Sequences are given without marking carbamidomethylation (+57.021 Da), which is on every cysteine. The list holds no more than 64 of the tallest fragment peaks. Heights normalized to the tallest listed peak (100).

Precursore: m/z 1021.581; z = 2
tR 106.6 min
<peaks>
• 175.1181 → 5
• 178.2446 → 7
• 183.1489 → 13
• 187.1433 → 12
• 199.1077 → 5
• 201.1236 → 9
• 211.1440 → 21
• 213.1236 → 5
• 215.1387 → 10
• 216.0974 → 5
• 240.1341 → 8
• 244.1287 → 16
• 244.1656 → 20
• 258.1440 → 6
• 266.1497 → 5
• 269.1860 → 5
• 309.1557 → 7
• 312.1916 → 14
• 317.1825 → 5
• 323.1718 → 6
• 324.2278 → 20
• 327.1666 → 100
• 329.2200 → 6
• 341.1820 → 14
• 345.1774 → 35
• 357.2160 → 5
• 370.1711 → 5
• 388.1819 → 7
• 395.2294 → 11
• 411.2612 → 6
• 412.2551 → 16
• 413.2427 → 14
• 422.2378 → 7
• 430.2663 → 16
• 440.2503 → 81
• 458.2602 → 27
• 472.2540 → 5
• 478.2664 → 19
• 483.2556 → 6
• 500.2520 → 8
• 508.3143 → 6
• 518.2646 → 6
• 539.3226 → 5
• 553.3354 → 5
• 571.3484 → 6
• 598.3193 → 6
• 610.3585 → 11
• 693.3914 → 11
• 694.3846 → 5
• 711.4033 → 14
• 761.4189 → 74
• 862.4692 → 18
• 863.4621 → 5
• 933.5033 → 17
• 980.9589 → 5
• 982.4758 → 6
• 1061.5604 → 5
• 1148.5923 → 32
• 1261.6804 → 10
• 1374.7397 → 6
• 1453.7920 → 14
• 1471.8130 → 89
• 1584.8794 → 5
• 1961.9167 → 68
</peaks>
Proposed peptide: SGVTIIPLISQATPSVSFPK
Conf.: high, 99%
Alternative assignments: n/a
Theoretical neutral mass: 2041.1459 Da | Backbone bonds with an ion: 12 of 19 | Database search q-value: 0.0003 | Protein: Malate dehydrogenase (g.17591, A0A1B6F1E5) | Protein positions: 205-224
Fragment annotation:
m/z 183.1489: int. IP-CO
m/z 187.1433: int. TI-CO
m/z 199.1077: int. TP
m/z 201.1236: int. VT
m/z 211.1440: int. IP
m/z 215.1387: int. TI
m/z 216.0974: int. SQ
m/z 240.1341: int. GVT-H2O
m/z 244.1287: b3
m/z 244.1656: y2
m/z 258.1440: int. GVT
m/z 317.1825: a4
m/z 324.2278: int. IIP
m/z 327.1666: b4-H2O
m/z 345.1774: b4
m/z 388.1819: int. SQAT
m/z 411.2612: int. PLIS
m/z 430.2663: a5
m/z 440.2503: b5-H2O
m/z 458.2602: b5
m/z 478.2664: y4
m/z 518.2646: int. PSVSF
m/z 553.3354: b6-H2O
m/z 571.3484: b6
m/z 610.3585: int. PLISQA
m/z 761.4189: y7
m/z 862.4692: y8
m/z 933.5033: y9
m/z 1061.5604: y10
m/z 1148.5923: y11
m/z 1261.6804: y12
m/z 1453.7920: y14-H2O
m/z 1471.8130: y14

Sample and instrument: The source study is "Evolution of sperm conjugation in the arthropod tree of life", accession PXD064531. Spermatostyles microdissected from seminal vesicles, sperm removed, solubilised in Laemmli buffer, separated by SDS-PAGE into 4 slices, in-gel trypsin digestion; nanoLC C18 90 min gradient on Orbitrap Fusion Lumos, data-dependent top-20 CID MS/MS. Recorded for this sample: organism: Cuerna striata; material: spermatostyles (pooled from several males); extract: SDS-PAGE gel slice, in-gel tryptic digest; fraction: gel slice 3. Peptides were generated by digestion with trypsin. Data acquired on Orbitrap Fusion Lumos.